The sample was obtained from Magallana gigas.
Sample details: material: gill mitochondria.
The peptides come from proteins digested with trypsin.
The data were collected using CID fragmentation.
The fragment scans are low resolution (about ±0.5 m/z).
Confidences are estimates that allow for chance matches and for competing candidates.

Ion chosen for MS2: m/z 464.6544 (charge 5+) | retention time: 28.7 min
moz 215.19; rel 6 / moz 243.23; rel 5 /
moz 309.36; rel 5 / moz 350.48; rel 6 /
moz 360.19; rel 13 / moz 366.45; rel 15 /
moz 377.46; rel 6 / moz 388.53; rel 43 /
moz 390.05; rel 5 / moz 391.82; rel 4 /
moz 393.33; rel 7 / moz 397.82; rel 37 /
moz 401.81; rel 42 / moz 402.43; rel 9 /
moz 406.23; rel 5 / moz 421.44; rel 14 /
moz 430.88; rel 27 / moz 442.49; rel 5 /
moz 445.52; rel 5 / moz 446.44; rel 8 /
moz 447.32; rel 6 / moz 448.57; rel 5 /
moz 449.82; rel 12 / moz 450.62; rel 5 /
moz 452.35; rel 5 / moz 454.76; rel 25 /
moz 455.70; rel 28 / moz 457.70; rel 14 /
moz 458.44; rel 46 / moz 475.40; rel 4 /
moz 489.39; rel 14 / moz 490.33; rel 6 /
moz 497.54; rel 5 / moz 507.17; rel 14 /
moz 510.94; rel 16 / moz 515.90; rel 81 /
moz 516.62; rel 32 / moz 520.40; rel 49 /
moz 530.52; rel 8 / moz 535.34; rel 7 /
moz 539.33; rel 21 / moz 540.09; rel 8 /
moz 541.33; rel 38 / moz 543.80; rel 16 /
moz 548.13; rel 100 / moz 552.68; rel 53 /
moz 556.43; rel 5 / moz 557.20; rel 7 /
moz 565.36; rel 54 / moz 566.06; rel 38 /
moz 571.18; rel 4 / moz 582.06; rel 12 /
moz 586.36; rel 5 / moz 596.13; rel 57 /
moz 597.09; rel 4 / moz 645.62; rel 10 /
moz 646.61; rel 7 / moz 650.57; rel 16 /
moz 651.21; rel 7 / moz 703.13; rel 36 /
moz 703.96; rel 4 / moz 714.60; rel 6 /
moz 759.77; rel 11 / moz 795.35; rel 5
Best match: IEKAEKPSHGIVDIANKENAR
Probability: 99%
Also possible: nothing close
Mods: none | Formula: C99H167N31O33 | Calculated mass: 2318.2343 Da | Bonds covered: 12 of 20 | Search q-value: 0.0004 | Measured neutral mass: 2318.236 Da
Ion assignments:
360.19  y3
489.39  y4
366.45  y6(2+)
401.81  y7(2+)
458.44  y8(2+)
515.90  y9(2+)
565.36  y10(2+)
541.33  y15(3+)
243.23  b2
571.18  b5
510.94  b9(2+)
539.33  b10(2+)
596.13  b11(2+)
397.82  b11(3+)
645.62  b12(2+)
430.88  b12(3+)
703.13  b13(2+)
759.77  b14(2+)
215.19  a2
530.52  b10-H2O(2+) or b15(3+)
650.57  y12(2+) or y18(3+)
490.33  y4 M+1